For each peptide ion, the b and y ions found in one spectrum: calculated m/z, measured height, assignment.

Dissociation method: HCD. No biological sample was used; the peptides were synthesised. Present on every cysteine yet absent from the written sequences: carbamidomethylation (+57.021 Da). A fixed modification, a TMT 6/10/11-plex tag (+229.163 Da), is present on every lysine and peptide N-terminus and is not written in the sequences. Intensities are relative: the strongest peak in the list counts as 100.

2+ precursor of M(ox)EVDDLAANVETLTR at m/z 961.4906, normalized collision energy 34
175.119 75 y(1)
377.206 25 b(1)
490.298 75 y(4)
720.344 25 b(4)
835.370 50 b(5)
903.489 50 y(8)
974.527 50 y(9)
1087.611 100 y(10)
1202.638 75 y(11)
1317.664 25 y(12)

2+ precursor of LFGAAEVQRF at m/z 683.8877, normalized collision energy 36
166.086 22 y(1)
322.187 9 y(2)
343.254 53 b(1)
490.323 14 b(2)
547.344 10 b(3)
549.314 18 y(4)
601.348 19 b(9)++
618.381 26 b(4)
689.418 40 b(5)
749.394 8 y(6)
818.461 100 b(6)
877.453 66 y(8)
917.529 29 b(7)
1024.521 74 y(9)
1045.588 18 b(8)

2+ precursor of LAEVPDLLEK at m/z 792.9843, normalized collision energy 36
343.254 60 b(1)
376.276 46 y(1)
414.291 21 b(2)
505.318 20 y(2)
543.334 100 b(3)
618.402 14 y(3)
642.402 69 b(4)
731.486 33 y(4)
739.455 2 b(5)
846.513 5 y(5)
854.482 30 b(6)
943.566 99 y(6)
967.566 12 b(7)
1042.635 14 y(7)
1080.650 8 b(8)
1171.677 9 y(8)
1209.693 11 b(9)
1242.714 24 y(9)

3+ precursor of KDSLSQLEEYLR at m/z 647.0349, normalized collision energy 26
175.119 24 y(1)
288.203 4 y(2)
294.218 5 b(1)++
351.731 100 b(2)++
395.247 13 b(3)++
451.266 18 y(3)
451.789 23 b(4)++
495.305 11 b(5)++
559.335 29 b(6)++
580.309 18 y(4)
615.877 31 b(7)++
680.398 39 b(8)++
709.352 13 y(5)
744.919 54 b(9)++
822.436 11 y(6)
826.451 31 b(10)++
882.993 19 b(11)++
950.494 7 y(7)
1037.526 14 y(8)
1150.610 4 y(9)
1237.642 30 y(10)

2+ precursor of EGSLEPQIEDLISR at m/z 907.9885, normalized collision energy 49
175.119 70 y(1)
262.151 23 y(2)
359.213 46 b(1)
375.235 12 y(3)
416.234 30 b(2)
488.319 89 y(4)
503.266 94 b(3)
603.346 18 y(5)
616.350 57 b(4)
732.389 3 y(6)
745.393 100 b(5)
842.446 7 b(6)
845.473 3 y(7)
970.504 19 b(7)
1070.584 24 y(9)

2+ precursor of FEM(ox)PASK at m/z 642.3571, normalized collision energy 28
376.276 17 y(1)
377.239 34 b(1)
463.308 15 y(2)
506.281 65 b(2)
534.345 6 y(3)
631.398 100 y(4)
653.317 50 b(3)
778.433 20 y(5)
821.406 5 b(5)
907.476 13 y(6)

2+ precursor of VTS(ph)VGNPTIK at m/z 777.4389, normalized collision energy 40
329.239 67 b(1)
376.276 100 y(1)
430.286 23 b(2)
489.360 27 y(2)
590.407 8 y(3)
687.460 69 y(4)
753.375 3 b(5)
801.503 6 y(5)
858.525 14 y(6)
957.593 6 y(7)

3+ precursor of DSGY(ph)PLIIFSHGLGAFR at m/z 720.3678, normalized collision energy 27
175.119 12 y(1)
322.187 6 y(2)
345.197 13 b(1)
379.209 28 y(7)++
422.725 30 y(8)++
450.246 15 y(4)
496.259 59 y(9)++
552.801 100 y(10)++
563.330 8 y(5)
609.343 31 y(11)++
620.352 51 y(6)
732.280 47 b(4)
757.410 38 y(7)
770.376 14 b(11)++
798.887 13 b(12)++
844.442 47 y(8)
855.429 10 b(13)++
907.953 10 y(16)++
919.458 8 b(15)++
942.417 67 b(6)
991.511 56 y(9)
992.992 9 b(16)++
1055.501 59 b(7)
1104.595 31 y(10)
1168.585 21 b(8)
1217.679 6 y(11)
1315.654 6 b(9)

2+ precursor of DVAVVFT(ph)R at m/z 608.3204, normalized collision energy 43
175.119 34 y(1)
345.197 61 b(1)
444.266 33 b(2)
515.303 100 b(3)
614.371 89 b(4)
713.440 32 b(5)
860.508 3 b(6)